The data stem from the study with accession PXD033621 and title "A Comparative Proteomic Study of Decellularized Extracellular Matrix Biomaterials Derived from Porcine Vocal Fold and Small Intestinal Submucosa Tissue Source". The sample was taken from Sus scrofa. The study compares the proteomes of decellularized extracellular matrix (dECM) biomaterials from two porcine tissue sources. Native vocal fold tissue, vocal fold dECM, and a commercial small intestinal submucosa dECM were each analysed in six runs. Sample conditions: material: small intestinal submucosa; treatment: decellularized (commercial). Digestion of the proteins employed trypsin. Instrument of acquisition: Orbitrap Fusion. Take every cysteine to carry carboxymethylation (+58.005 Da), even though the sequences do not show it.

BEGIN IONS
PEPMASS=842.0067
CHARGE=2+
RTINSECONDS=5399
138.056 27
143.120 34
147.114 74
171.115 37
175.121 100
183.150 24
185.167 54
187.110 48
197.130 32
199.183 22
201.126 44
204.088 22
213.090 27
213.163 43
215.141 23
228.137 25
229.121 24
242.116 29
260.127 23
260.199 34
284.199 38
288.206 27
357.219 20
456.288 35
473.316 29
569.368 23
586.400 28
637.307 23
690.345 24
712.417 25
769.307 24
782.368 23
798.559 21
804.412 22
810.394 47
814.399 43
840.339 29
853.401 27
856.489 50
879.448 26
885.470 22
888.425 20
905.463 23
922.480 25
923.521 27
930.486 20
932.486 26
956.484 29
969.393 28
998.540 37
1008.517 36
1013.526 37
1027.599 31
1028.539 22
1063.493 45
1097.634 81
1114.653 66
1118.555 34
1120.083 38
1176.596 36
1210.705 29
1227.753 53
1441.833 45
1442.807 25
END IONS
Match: KLDVLSNDLVINVLK (near certain)
Modifications: none
Chemical formula: C76H135N19O23
Calculated monoisotopic mass: 1681.9978 Da
Share of listed intensity explained: 30%
Cleavages seen: 11 of 14
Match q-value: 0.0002
Measured neutral mass: 1681.999 Da
Residues whose order the peaks leave open: K1-L2, N7-D8, N12-V13
Fragment ions:
y1: 147.11
y2: 260.20
y4: 473.32
y5: 586.40
y7: 798.56
y9: 1027.60
y10: 1114.65
y11: 1227.75
y13: 1441.83
b3: 357.22
b4: 456.29
b5: 569.37
b8: 885.47
b9: 998.54
b10: 1097.63
b11: 1210.71
b13^2: 712.42